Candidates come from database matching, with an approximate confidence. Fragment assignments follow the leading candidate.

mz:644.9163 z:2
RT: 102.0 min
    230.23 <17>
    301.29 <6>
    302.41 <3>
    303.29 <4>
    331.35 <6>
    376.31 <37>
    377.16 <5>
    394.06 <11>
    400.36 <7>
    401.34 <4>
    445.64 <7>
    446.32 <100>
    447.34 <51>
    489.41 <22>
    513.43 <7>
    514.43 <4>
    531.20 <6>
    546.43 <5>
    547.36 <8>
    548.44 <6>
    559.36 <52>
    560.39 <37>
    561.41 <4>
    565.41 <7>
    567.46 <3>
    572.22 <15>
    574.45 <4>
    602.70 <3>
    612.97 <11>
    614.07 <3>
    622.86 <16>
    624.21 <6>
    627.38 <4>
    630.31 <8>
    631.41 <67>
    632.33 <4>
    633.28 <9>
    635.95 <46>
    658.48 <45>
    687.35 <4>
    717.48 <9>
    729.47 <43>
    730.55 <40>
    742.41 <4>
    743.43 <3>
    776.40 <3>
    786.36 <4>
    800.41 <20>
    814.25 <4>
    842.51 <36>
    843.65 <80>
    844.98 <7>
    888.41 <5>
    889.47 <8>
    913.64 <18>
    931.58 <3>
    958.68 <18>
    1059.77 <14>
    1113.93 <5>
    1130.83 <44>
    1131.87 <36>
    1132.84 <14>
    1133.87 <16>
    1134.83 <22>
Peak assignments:
b2: 446.32
y6: 843.65
y4: 631.41
b3: 559.36
p-H2O++: 635.95
b4: 658.48
b5: 729.47
y5: 730.55
y1: 376.31
b6: 842.51
b7: 913.64
y7: 958.68
b1: 331.35
y1 isotope: 377.16
a1: 303.29
y4 isotope: 632.33
Proposed sequence: [+229.1629]-TDLVALAK[+229.1629], secure
Modified residues: a TMT 6/10/11-plex tag on the N-terminus and a TMT 6/10/11-plex tag on K8 | Calculated monoisotopic mass: 1287.8168 Da | Backbone bonds with an ion: 7 of 7 | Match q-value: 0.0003 | Measured neutral mass: 1287.818 Da

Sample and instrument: Taxonomy: Paratrimastix pyriformis. Conditions of this sample: material: cells; tmt channels: differential centrifugation subcellular fractions (LOPIT). Proteins were subjected to digestion with trypsin. Measured on Orbitrap Fusion (CID). Fragment tolerance: 0.5 m/z.